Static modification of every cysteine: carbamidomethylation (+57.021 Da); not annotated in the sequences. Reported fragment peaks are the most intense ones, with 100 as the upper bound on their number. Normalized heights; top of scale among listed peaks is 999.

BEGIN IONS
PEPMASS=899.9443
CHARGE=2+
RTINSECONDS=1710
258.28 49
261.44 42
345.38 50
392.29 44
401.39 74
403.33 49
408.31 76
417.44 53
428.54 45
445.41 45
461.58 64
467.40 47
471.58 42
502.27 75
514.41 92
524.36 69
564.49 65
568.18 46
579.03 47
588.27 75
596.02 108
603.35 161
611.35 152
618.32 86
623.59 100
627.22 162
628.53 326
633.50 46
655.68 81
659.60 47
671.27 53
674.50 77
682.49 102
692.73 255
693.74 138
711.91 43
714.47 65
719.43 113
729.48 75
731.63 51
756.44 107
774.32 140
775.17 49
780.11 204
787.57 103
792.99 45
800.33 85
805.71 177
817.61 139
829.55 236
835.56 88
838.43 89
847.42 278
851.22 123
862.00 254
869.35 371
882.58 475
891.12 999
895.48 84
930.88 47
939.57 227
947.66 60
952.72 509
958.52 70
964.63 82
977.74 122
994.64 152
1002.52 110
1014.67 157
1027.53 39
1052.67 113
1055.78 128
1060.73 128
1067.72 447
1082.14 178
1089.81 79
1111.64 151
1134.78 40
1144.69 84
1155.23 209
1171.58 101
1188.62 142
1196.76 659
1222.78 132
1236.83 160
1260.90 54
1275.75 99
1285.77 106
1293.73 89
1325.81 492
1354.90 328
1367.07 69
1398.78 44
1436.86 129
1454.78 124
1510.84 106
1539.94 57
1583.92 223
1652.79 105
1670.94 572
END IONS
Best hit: KSEEEEDFLQYLLR
P(correct): 0.99
Modified residues: none | Elemental formula: C80H123N19O28 | Precursor mass error: -2.5 ppm | Share of listed intensity explained: 40% | Backbone bonds with an ion: 11 of 13 | Precursor neutral mass: 1797.874 Da
Peak assignments: 345.38 b3, 401.39 y3, 564.49 y4, 603.35 b5, 674.50 y5-18, 714.47 b6-18, 756.44 b12^2+, 787.57 y6-18, 805.71 y6, 829.55 b7-18, 847.42 b7, 891.12 precursor-18^2+, 952.72 y7, 994.64 b8, 1067.72 y8, 1196.76 y9, 1325.81 y10, 1398.78 b11, 1436.86 y11-18, 1454.78 y11, 1583.92 y12, 1670.94 y13

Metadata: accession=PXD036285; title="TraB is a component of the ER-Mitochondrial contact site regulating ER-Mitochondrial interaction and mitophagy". In terms of species, the sample is from Arabidopsis thaliana. Tandem affinity purification of a tagged ER protein (VAP27-1) from Arabidopsis cell suspension cultures to find interacting proteins, including the mitochondrial TraB family protein. Experimental condition: material: cell suspension culture; strain: PSB-D. Protein digestion was performed with trypsin. Data acquired on LTQ Orbitrap Velos. Fragment m/z values are accurate only to about 0.5.